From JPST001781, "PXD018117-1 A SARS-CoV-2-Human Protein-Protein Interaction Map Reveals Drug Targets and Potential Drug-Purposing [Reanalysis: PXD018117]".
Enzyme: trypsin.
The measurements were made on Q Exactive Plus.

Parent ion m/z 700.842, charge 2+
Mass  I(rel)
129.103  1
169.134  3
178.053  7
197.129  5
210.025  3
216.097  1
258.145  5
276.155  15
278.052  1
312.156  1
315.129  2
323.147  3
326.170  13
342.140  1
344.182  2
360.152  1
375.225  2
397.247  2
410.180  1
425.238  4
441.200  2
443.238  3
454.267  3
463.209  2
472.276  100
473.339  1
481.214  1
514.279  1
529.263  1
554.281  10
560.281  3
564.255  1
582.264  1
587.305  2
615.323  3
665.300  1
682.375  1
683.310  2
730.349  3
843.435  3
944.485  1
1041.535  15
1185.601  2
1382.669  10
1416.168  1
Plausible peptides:
#1 QSGSPTLDTAPNGR - 90%
Chemical formula: C56H93N19O23
Monoisotopic mass: 1399.6692 Da
Share of listed intensity explained: 15%
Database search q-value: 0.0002
Neutral mass: 1399.669 Da
Order taken from the database: Q1-S2, G3-S4, P11-R14
Annotated peaks: y4 at 443.238 | y5 +A at 514.279 | y6 +T at 615.323 | y7 +D at 730.349 | y8 +L at 843.435 | y9 +T at 944.485 | y10 +P at 1041.535 | y12 +GS at 1185.601 | b2 +QS at 216.097 | b4 +GS at 360.152 | b4-H2O at 342.140